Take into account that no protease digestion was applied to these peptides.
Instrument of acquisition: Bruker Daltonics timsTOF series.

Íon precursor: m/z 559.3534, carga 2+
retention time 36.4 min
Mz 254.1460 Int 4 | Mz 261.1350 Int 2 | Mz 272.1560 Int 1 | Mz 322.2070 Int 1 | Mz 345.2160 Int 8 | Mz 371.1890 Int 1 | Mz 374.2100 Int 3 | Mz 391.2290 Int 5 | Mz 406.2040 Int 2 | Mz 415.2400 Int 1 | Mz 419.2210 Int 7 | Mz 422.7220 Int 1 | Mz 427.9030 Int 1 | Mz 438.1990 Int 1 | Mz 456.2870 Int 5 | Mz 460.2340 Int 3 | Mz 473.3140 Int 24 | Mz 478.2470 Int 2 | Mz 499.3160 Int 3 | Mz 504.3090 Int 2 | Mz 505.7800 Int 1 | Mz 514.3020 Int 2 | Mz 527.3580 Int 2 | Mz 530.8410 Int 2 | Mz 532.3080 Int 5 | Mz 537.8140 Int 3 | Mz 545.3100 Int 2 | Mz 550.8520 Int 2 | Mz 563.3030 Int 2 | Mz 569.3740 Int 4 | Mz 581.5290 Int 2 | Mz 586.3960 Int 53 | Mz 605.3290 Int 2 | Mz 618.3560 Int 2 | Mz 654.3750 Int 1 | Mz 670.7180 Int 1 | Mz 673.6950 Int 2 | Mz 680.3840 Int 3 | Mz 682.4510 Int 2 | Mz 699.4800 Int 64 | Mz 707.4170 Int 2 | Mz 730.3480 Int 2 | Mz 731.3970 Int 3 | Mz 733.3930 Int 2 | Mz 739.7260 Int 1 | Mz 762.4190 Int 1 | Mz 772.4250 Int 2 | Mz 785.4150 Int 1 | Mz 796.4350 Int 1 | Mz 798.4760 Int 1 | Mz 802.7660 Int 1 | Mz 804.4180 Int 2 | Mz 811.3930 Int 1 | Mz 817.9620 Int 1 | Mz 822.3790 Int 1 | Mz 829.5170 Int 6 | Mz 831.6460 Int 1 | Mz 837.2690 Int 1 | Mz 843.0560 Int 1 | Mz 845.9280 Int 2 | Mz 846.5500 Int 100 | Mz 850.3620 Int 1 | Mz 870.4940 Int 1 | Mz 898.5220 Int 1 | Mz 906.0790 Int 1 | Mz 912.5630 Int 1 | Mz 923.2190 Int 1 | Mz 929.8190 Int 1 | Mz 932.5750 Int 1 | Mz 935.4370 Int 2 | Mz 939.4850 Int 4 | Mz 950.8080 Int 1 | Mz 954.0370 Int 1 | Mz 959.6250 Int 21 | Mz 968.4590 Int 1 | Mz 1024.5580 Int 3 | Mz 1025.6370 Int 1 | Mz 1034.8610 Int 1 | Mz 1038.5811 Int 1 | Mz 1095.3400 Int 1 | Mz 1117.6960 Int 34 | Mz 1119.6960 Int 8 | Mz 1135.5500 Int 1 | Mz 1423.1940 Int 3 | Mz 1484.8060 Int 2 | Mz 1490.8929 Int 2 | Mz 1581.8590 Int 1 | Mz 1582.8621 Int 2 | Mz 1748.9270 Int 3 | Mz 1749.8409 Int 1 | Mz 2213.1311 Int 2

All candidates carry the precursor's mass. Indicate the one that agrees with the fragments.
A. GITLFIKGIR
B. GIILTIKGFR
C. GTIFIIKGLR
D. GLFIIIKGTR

GTIFIIKGLR, option C.

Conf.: very strong, 99%
Matched peaks:
345.2160 y3
473.3140 y4
586.3960 y5
699.4800 y6
846.5500 y7
959.6250 y8
530.8410 y9^2+
272.1560 b3
419.2210 b4
532.3080 b5
456.2870 y4-17
569.3740 y5-17
682.4510 y6-17
829.5170 y7-17
254.1460 b3-18
514.3020 b5-18
391.2290 a4
504.3090 a5
1117.6960 p